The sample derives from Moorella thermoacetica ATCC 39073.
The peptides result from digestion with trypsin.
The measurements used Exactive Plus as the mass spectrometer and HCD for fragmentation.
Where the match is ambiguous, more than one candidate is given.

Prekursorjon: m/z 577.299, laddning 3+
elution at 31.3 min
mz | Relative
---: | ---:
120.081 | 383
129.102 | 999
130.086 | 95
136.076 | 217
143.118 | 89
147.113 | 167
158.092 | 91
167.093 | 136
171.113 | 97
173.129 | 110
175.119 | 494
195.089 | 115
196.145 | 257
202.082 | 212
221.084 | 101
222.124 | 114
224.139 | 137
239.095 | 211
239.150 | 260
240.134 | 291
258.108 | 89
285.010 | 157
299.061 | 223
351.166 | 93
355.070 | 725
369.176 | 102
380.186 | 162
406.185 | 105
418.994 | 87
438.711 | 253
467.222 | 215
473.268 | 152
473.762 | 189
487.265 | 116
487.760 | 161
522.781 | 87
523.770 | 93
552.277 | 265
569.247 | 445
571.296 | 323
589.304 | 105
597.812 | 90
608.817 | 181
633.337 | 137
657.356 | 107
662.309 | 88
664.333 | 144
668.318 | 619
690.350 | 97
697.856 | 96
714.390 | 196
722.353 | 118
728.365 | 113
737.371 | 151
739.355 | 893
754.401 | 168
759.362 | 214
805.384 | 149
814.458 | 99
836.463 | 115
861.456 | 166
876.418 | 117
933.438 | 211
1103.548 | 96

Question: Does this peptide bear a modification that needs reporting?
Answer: Yes (carbamidomethylation on C13).

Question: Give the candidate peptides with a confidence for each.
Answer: QKEQLGLGHAVYC[+57.0215]AR
ID confidence: firm
Next best: n/a

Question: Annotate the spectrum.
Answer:
- 120.081: b2-H2O++
- 136.076: imm Y
- 143.118: internal LG-CO
- 158.092: y1-NH3
- 167.093: internal GH-CO
- 171.113: internal LG
- 175.119: y1
- 195.089: internal GH
- 239.150: b2-H2O
- 240.134: b2-NH3
- 258.108: internal EQ
- 369.176: b3-NH3
- 406.185: y3
- 438.711: y7++
- 467.222: y8++
- 487.265: b9-H2O++
- 487.760: b9-NH3++
- 522.781: b10-H2O++
- 523.770: y9++
- 552.277: y10++
- 569.247: y4
- 571.296: prec-H2O+++
- 608.817: y11++
- 664.333: y12-NH3++
- 668.318: y5
- 728.365: y13-H2O++
- 737.371: y13++
- 739.355: y6
- 836.463: b8-H2O
- 876.418: y7
- 933.438: y8
- 1103.548: y10